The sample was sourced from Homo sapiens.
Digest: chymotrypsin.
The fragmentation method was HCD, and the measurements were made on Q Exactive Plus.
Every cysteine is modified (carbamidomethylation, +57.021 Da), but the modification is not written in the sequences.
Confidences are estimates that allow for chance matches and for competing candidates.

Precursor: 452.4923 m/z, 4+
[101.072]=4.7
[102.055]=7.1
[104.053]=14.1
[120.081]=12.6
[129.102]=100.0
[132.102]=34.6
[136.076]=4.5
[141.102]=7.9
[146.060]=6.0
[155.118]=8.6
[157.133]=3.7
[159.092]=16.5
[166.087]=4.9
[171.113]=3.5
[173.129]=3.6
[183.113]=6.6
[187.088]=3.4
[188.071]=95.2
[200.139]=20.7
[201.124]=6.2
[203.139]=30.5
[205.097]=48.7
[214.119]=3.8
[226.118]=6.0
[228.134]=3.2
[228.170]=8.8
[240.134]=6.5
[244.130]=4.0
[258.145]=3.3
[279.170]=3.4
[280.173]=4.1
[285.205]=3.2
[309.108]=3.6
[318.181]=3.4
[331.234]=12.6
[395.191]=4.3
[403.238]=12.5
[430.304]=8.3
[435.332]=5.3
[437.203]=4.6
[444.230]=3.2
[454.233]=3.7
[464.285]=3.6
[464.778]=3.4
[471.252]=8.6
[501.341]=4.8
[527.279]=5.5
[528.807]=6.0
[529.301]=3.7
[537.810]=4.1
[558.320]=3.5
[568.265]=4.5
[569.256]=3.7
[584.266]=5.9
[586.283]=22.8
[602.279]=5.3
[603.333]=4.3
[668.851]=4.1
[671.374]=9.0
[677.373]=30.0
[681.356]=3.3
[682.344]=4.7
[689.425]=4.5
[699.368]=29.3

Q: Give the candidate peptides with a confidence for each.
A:
1. NLDKMMEQKSTAVKAL	0.99

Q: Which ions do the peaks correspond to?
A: y1 +L (132.10), y2 +A (203.14), y3 +K (331.23), y4 +V (430.30), y5 +A (501.34), y7 +ST (689.43), y10^2 +EQK (537.81), y11^2 +M (603.33), y12^2 +M (668.85), y14^3 +DK (527.28), b2 +NL (228.13), b4 +DK (471.25), y9-H2O^2 (464.29), y9-NH3^2 (464.78), y10-H2O^2 (528.81), y10-NH3^2 (529.30), b4-NH3 (454.23), a2 (200.14), immonium Q (101.07), immonium E (102.06), immonium M (104.05)